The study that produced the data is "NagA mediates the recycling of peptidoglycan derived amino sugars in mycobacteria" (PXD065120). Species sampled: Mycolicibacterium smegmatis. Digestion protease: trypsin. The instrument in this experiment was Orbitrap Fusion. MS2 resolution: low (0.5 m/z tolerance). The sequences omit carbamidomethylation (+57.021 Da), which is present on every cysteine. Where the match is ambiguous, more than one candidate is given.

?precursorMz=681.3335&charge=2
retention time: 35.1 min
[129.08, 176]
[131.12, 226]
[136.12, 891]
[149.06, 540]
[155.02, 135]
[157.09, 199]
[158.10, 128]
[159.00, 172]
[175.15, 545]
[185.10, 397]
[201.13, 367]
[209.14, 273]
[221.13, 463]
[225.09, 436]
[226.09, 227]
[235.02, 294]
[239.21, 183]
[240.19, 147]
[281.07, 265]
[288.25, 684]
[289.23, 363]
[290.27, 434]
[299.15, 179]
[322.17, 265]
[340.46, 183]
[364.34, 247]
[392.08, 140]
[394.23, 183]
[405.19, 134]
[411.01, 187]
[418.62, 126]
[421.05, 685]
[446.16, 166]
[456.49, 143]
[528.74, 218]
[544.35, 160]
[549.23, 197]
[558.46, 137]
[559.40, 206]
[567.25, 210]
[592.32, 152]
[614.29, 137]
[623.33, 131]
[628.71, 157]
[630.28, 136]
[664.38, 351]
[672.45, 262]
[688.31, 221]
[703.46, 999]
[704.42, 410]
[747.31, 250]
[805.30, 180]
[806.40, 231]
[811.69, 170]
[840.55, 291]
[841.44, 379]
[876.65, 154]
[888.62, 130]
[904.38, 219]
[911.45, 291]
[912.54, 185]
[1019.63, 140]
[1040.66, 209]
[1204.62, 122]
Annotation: [(703.46, "y6"), (136.12, "Imm-Y"), (421.05, "y7++"), (288.25, "y2"), (175.15, "y1"), (704.42, "y6 M+1"), (911.45, "y8"), (840.55, "y7"), (322.17, "b3"), (672.45, "precursor-H2O++"), (131.12, "a2"), (688.31, "a7"), (1040.66, "y9"), (157.09, "y1-H2O"), (912.54, "y8 M+1"), (394.23, "b8++"), (456.49, "y8++")]
Call: SAYEAHGATWLR
Reliability: 99%
Next best: none close
Modified residues: none; Elemental formula: C61H88N18O18; Precursor mass error: +0.0 ppm; Organism: Mycolicibacterium smegmatis; Order taken from the database: S1-Y3, G7-A8, T9-W10